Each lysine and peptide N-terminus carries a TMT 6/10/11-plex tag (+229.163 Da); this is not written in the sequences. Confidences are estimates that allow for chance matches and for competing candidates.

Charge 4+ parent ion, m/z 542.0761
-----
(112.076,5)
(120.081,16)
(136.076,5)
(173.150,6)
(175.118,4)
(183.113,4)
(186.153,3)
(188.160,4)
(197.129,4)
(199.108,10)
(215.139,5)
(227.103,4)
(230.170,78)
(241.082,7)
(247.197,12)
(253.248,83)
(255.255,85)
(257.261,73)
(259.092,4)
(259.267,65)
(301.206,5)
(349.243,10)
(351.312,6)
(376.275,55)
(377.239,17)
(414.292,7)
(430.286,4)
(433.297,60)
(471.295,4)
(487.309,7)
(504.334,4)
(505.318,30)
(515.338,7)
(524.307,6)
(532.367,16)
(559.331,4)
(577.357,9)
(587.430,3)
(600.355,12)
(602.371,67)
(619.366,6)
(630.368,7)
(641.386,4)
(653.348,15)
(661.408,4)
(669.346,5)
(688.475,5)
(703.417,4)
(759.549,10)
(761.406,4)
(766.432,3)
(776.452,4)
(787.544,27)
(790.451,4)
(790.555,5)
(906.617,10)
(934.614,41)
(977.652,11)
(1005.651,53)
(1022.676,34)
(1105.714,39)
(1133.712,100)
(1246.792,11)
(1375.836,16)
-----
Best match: KTVFAQIEEEVGK [near certain, 99%]
Modifications: only the fixed ones | Monoisotopic mass: 2164.2712 Da | Matched intensity: 46% | Bonds covered: 12 of 12 | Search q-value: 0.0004 | Source protein: protein disulfide-isomerase (KIW84_064444, A0A9D4WBQ9) | Location: 289-301
Fragment matches: 1133.712 b6 | 230.170 whole tag | 433.297 y2 | 376.275 y1 | 1005.651 b5 | 934.614 b4 | 1105.714 a6 | 787.544 b3 | 1375.836 b8 | 120.081 imm(F) | 532.367 y3 | 977.652 a5 | 1246.792 b7 | 906.617 a4 | 759.549 a3 | 515.338 y3-17 | 688.475 b2 | 790.451 y5 | 661.408 y4 | 587.430 b1

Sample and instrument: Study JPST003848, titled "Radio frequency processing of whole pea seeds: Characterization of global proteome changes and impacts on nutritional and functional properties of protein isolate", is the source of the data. Source organism: Lathyrus oleraceus subsp. oleraceus. Recorded for this sample: material: seed protein isolate. Digestion: trypsin. Instrument of acquisition: Q Exactive.